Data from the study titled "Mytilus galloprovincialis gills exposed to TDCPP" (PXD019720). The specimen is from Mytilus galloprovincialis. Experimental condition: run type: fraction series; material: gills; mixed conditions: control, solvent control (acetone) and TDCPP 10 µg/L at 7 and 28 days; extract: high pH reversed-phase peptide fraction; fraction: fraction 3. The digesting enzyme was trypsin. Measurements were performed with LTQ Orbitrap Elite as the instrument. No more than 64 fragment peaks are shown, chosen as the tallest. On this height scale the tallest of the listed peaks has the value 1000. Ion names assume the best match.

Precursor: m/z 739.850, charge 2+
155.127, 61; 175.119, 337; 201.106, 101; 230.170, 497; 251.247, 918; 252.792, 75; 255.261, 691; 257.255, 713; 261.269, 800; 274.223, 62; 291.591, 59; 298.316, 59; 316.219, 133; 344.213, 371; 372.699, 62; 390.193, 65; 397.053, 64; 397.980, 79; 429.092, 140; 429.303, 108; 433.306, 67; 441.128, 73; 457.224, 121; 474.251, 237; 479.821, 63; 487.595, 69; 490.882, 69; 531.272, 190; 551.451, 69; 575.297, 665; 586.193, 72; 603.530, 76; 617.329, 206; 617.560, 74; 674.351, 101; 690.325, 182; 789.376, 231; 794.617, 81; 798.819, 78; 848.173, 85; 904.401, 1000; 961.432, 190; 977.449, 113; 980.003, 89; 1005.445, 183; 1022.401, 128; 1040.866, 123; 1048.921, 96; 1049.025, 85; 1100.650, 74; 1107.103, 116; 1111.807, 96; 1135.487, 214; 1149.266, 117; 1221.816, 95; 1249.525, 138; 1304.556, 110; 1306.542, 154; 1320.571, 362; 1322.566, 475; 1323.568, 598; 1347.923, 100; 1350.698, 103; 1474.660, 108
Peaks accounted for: 175.119 = y1 +R; 474.251 = y4 +PMA; 575.297 = y5 +T; 690.325 = y6 +D; 1022.401 = y9 +C[Carbamidomethyl]GD; 1135.487 = y10 +L; 344.213 = b1 +[TMT6plex]-N; 617.329 = b3 +LC[Carbamidomethyl]; 674.351 = b4 +G; 789.376 = b5 +D; 904.401 = b6 +D; 1005.445 = b7 +T; 457.224 = y4-NH3; 316.219 = a1; 429.303 = a2; 230.170 = tag ion
Suggested sequence: [TMT6plex]-NLC[Carbamidomethyl]GDDTPMAR (prob. 99%)
Monoisotopic mass: 1477.6856 Da | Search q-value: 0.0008 | Protein match: Serine/threonine-protein phosphatase 2A regulatory subunit A (MGAL_10B028679, A0A8B6HB25) | Protein's organism: Mytilus galloprovincialis | Observed mass: 1477.685 Da